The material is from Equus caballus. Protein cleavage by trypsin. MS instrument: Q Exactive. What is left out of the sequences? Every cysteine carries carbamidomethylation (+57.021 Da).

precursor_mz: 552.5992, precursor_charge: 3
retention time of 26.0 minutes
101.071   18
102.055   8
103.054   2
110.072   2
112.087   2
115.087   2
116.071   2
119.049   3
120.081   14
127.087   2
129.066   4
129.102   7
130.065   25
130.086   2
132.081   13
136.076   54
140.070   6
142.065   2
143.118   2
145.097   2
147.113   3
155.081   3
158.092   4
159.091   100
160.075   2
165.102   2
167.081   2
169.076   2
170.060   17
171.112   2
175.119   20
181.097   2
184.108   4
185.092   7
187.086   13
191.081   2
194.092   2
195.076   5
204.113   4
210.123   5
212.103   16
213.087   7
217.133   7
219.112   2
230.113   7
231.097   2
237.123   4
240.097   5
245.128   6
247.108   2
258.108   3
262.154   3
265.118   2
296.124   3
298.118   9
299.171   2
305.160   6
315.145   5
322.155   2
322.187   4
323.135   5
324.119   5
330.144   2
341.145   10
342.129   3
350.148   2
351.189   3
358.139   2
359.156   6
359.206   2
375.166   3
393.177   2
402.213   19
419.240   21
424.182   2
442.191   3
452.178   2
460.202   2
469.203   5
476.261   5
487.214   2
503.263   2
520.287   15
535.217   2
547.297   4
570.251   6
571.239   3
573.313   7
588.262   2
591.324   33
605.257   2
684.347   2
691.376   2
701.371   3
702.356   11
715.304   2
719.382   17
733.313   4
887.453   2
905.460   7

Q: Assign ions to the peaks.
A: 175.119 y(1) +R, 322.187 y(2) +F, 419.240 y(3) +P, 210.123 y(3)^2+, 520.287 y(4) +T, 591.324 y(5) +A, 719.382 y(6) +Q, 905.460 y(7) +W, 230.113 b(2) +QT, 359.156 b(3) +E, 487.214 b(4) +Q, 588.262 b(5) +T, 158.092 y(1)-NH3, 305.160 y(2)-NH3, 402.213 y(3)-NH3, 503.263 y(4)-NH3, 573.313 y(5)-H2O, 701.371 y(6)-H2O, 702.356 y(6)-NH3, 351.189 y(6)-H2O^2+, 887.453 y(7)-H2O, 212.103 b(2)-H2O, 213.087 b(2)-NH3, 341.145 b(3)-H2O, 342.129 b(3)-NH3, 469.203 b(4)-H2O, 570.251 b(5)-H2O, 571.239 b(5)-NH3, 733.313 b(6)-H2O, 101.071 a(1), 217.133 internal PF-CO, 231.097 internal TE, 237.123 internal TY-CO, 240.097 internal EQ-H2O, 245.128 internal PF, 247.108 internal TY-H2O, 258.108 internal EQ, 265.118 internal TY, 315.145 internal WQ, 322.155 internal YW-CO, 350.148 internal YW, 375.166 internal QTY-H2O, 393.177 internal QTY, 460.202 internal TEQT, 102.055 Imm-E, 112.087 Imm-R-NH3, 120.081 Imm-F, 136.076 Imm-Y, 159.091 Imm-W

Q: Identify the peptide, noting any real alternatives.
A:
1. QTEQTYWQATPFR: 99%

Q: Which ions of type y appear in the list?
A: y1, y2, y3, y4, y5, y6 and y7.

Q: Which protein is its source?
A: Thrombospondin-4 (THBS4, F7E0P3), residues 815 to 827 (other genes whose proteins hold it: 1).

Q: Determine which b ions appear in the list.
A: b2, b3, b4 and b5.

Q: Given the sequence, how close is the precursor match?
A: Theoretical m/z = 552.5986, thus error = +1.1 ppm.